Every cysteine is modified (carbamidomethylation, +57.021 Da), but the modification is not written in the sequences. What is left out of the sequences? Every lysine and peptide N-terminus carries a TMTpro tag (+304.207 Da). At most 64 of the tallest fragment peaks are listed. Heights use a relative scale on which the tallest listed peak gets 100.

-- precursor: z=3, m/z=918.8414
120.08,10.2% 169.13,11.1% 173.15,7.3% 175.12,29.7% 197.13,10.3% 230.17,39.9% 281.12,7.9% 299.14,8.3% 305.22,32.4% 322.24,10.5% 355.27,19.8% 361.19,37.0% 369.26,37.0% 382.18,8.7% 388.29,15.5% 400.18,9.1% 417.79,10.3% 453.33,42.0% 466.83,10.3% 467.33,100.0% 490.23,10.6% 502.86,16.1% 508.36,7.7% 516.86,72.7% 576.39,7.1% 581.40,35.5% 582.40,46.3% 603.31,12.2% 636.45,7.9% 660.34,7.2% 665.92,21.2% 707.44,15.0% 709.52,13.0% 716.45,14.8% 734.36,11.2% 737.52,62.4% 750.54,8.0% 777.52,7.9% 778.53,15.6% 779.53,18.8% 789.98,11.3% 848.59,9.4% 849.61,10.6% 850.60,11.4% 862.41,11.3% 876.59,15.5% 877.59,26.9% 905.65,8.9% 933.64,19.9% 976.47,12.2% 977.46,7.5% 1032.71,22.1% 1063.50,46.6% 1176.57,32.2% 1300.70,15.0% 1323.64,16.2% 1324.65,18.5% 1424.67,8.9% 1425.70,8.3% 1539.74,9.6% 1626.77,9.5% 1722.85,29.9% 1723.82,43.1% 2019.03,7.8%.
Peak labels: y1 175.12, y3 361.19, y4 490.23, y5 603.31, y6 734.36, y7 862.41, y8 976.47, y9 1063.50, y10 1176.57, y11 1323.64, b1 737.52, b1 2+ 369.26, b2 2+ 417.79, b3 933.64, b3 2+ 467.33, b4 1032.71, b4 2+ 516.86, b7 2+ 665.92, b8 2+ 716.45, b9 2+ 789.98, b8-H2O 2+ 707.44, a1 709.52, a3 905.65, internal PV-CO 169.13, internal PV 197.13, internal PSN-H2O 281.12, internal PSN 299.14, internal PSNT 400.18, internal PSNTFL 660.34, immonium F 120.08, whole tag 305.22, y11 M+1 1324.65
Assignment: KPVVPSNTFLSNQMLEGER
How sure: secure, 99%
Bond coverage: 15 of 18; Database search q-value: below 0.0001; Protein match: Putative ATP-dependent RNA helicase DHX57 (Dhx57, Q6P5D3); Stretches of unproven order: P5-N7, G17-E18

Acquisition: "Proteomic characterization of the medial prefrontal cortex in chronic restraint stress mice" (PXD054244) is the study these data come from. The sample was taken from Mus musculus. Conditions of this sample: material: medial prefrontal cortex. Peptides were produced with trypsin as the protease. Which instrument? Orbitrap Fusion Lumos.